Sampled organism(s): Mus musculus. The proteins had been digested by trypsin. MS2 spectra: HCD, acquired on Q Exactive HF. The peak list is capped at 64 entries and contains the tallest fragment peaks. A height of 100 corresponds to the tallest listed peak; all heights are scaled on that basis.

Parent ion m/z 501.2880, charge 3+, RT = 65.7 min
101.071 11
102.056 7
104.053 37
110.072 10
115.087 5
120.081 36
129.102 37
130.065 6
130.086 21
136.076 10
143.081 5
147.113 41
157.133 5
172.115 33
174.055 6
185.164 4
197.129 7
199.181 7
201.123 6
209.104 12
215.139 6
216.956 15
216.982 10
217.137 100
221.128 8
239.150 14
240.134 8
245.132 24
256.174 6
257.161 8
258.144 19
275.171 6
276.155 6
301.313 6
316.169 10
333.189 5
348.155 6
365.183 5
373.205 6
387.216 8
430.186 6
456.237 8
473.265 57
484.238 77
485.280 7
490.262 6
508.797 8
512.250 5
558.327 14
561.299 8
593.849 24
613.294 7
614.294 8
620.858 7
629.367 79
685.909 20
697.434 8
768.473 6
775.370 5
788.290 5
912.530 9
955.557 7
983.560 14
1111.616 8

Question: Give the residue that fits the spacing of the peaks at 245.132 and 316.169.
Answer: Taking the difference yields 71.037, in agreement with alanine (A), residue mass 71.037.

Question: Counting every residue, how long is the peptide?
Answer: It has 15 residues.

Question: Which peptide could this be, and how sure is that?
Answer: MLAAVSRVLAGSAQK
Assignment confidence: 99%
Alternatives: nothing close

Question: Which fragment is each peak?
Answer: immonium Q at 101.071, immonium M at 104.053, int. AA-CO at 115.087, y(1)-H2O at 129.102, y(1)-NH3 at 130.086, int. AA at 143.081, y(1) at 147.113, a(2) at 217.137, b(2) at 245.132, y(2)-H2O at 257.161, y(2)-NH3 at 258.144, y(2) at 275.171, b(3) at 316.169, y(5) at 490.262, y(10) 2+ at 508.797, y(11) 2+ at 558.327, y(6) at 561.299, y(12) 2+ at 593.849, y(13)-NH3 2+ at 620.858, y(13) 2+ at 629.367, y(14) 2+ at 685.909, y(9)-NH3 at 912.530

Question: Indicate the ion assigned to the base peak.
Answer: The ion a(2) accounts for m/z 217.137: the first 2 residues (ML), charge 1+, minus CO.

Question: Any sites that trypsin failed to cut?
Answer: Yes, 1; the enzyme did not cut after R7.